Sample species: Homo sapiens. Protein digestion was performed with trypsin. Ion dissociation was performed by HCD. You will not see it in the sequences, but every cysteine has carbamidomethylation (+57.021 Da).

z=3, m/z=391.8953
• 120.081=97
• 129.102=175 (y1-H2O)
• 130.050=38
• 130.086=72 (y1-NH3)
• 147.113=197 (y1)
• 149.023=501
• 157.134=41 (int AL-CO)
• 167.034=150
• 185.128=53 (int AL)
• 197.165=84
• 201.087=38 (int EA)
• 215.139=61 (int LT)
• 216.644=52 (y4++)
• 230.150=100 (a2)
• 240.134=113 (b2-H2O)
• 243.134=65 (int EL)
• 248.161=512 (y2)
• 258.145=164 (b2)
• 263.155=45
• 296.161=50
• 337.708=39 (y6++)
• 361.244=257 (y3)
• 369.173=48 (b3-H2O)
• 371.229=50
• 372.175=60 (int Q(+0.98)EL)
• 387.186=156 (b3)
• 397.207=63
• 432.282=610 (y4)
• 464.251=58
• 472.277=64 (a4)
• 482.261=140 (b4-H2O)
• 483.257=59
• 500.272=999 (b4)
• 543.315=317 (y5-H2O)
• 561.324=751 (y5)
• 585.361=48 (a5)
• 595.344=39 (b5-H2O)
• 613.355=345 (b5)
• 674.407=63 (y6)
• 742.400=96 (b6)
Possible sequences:
1. KQ(+0.98)ELLEALTK, secure
Modified residues: deamidation on Q2 | Calculated monoisotopic mass: 1172.6653 Da | From protein: X-ray repair cross-complementing protein 6 (XRCC6, P12956) | Protein positions: 596-605 | Measured neutral mass: 1172.664 Da